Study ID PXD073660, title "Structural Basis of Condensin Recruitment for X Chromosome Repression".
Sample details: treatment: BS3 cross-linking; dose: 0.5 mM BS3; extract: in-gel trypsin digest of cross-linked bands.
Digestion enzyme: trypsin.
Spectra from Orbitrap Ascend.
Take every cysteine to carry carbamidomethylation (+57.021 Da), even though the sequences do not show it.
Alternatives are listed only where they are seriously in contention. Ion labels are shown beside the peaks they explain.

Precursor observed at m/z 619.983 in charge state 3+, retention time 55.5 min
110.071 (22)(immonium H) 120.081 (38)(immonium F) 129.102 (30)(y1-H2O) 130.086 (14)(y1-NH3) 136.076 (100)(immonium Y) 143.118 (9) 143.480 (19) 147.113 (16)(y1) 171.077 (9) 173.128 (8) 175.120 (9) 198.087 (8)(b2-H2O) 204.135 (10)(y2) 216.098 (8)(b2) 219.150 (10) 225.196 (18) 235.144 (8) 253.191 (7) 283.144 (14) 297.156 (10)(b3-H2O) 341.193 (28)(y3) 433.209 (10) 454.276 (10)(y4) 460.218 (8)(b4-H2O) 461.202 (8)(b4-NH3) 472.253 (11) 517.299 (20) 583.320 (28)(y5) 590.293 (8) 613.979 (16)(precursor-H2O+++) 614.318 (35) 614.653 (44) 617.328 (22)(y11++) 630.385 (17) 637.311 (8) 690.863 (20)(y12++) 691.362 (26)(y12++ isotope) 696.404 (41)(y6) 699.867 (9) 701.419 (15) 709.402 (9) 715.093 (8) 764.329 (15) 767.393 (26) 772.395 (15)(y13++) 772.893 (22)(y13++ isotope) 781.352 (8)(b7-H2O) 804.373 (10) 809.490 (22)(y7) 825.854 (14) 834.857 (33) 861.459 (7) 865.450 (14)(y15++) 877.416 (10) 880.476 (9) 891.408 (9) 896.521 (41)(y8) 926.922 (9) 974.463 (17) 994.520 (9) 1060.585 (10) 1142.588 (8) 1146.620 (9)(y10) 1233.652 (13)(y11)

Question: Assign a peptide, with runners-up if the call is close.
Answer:
- QSVYFSSYSLLELHGK, 99%

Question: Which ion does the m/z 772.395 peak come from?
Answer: It is y13++ at m/z 772.395: the last 13 residues (YFSSYSLLELHGK), charge 2+.

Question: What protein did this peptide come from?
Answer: Zinc finger protein sdc-3 (sdc-3, P34706), residues 2088 to 2103.